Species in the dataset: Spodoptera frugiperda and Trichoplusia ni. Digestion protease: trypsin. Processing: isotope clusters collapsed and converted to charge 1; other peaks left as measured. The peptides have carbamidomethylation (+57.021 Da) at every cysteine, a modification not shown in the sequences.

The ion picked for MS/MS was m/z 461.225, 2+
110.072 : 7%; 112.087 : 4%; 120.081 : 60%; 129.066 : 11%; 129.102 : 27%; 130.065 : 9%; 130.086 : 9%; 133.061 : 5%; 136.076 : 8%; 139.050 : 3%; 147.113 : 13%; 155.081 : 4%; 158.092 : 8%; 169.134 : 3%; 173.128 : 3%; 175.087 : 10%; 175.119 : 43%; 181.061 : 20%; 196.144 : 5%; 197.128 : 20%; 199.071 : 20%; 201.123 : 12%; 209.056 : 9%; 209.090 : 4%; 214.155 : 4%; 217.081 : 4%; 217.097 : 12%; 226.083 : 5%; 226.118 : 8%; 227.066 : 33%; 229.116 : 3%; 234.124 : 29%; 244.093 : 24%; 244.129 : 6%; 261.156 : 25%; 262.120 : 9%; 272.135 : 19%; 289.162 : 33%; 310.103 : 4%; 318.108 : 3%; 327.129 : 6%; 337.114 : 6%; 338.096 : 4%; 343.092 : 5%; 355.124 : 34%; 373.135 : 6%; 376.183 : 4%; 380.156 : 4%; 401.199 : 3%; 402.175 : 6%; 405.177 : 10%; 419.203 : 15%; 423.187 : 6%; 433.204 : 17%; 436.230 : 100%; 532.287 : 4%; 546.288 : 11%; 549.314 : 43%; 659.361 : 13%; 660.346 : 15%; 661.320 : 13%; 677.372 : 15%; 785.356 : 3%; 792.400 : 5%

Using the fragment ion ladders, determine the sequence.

Since the precursor at m/z 461.225 has charge 2+, its neutral mass is 920.435 Da.

y series, read from the C-terminus, beginning at water plus a proton (19.018):
y1 175.119: +156.101 = R
y2 289.162: +114.043 = N
y3 436.230: +147.068 = F
y4 549.314: +113.084 = L/I
y5 677.372: +128.058 = Q
y6 792.400: +115.028 = D
Remaining mass between the last y ion and MH+: 129.04 = E

Peptide: EDQIFNR | calculated mass: 920.435 Da. These steps cannot tell L from I.

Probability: 99%
Ions assigned:
112.087 → immonium R-NH3
120.081 → immonium F
158.092 → y1-NH3
175.119 → y1
217.081 → a2
227.066 → b2-H2O
234.124 → int. FN-CO
244.093 → int. DQ
262.120 → int. FN
272.135 → y2-NH3
289.162 → y2
355.124 → b3-H2O
373.135 → b3
419.203 → y3-NH3
436.230 → y3
532.287 → y4-NH3
549.314 → y4
660.346 → y5-NH3
677.372 → y5
792.400 → y6